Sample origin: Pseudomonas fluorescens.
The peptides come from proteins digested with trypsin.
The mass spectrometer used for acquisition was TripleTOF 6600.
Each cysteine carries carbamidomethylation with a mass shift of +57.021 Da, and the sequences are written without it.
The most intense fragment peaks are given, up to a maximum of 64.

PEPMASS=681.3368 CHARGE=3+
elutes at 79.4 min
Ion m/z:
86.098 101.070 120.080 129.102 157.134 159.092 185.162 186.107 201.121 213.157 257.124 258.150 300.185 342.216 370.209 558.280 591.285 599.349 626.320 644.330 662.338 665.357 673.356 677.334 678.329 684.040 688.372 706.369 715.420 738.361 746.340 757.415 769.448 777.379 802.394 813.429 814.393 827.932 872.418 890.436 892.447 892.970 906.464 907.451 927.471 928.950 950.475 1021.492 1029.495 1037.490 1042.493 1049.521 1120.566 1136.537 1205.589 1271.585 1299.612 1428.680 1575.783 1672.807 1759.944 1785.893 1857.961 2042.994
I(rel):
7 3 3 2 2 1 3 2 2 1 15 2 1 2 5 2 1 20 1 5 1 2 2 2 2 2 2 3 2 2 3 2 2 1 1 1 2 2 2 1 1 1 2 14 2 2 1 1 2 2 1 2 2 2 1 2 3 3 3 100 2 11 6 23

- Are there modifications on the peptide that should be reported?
  No, none to report.

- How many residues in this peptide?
  Peptide length = 19 residues.

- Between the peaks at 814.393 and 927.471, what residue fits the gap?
  The residue matching the gap of 113.078 is leucine or isoleucine (L/I), residue mass 113.084.

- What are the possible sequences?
  AGQIPFEGSLDLHGMNVEK (prob. 0.99)

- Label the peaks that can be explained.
  86.098 imm(L/I)
101.070 a2
120.080 imm(F)
129.102 y1-H2O
257.124 b3
258.150 y2-H2O
342.216 a4
370.209 b4
677.334 y6
777.379 b15++
814.393 y7
927.471 y8
1042.493 y9
1428.680 y13
1672.807 y15
1785.893 y16

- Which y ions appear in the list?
  y6, y7, y8, y9, y13, y15 and y16.

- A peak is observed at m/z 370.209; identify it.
  The peak at m/z 370.209 is b4: the first 4 residues (AGQI), charge 1+.

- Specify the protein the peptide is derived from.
  DNA mismatch repair protein MutS (DL347_12555, A0A7Z6QPH6), residues 86 to 104.